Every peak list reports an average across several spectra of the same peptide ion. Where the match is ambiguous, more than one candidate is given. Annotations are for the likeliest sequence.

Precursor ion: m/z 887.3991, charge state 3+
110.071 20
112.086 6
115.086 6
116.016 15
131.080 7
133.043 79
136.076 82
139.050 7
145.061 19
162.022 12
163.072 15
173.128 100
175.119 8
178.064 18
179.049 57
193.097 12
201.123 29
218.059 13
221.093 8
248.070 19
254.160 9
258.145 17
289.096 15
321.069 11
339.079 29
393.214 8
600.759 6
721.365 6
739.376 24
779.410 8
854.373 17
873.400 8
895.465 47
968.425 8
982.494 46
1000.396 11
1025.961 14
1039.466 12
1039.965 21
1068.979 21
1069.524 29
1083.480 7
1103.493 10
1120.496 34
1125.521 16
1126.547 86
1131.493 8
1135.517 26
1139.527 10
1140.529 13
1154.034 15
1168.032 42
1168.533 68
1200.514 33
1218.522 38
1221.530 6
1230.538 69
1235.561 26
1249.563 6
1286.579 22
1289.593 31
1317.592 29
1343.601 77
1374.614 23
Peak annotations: a2+ = 173.128; y12+ = 1126.547; imm. Y = 136.076; imm. C(cam) = 133.043; y14+ = 1343.601; y24++ = 1230.538; b23++ iso1 = 1168.533; y9+ = 895.465; y10+ = 982.494; b23++ = 1168.032; b11+ = 1218.522; y22++ = 1120.496; b11-H2O+ = 1200.514; a12+ = 1289.593; b2+ = 201.123; y11+ = 1069.524; b12+ = 1317.592; y7+ = 739.376; b13+ = 1374.614; y13+ = 1286.579; y20-NH3++ = 1039.965; y2-H2O+ = 145.061; SC(+57.02) internal = 248.070; b3+ = 258.145; y2+ = 163.072; GC(+57.02) internal = 218.059; GY-CO internal = 193.097; b20++ = 1039.466; a10+ = 1103.493; b22++ = 1139.527; b9+ = 968.425; GY internal = 221.093; b10+ = 1131.493; y21-NH3++ = 1083.480; b24++ = 1249.563; b7+ = 721.365; imm. R-NH3 = 112.086; y24-H2O++ = 1221.530; b11-H2O++ = 600.759
Putative peptide: SLGYGSRSC(+57.02)YSVGC(+57.02)GSSGVRSLGYGS
Confidence in the match: 99%
Intensity explained: 75%
Protein: Keratin-associated protein 13-2 (KRTAP13-2, Q52LG2)

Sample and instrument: Sample: Homo sapiens. The fragments were produced by HCD.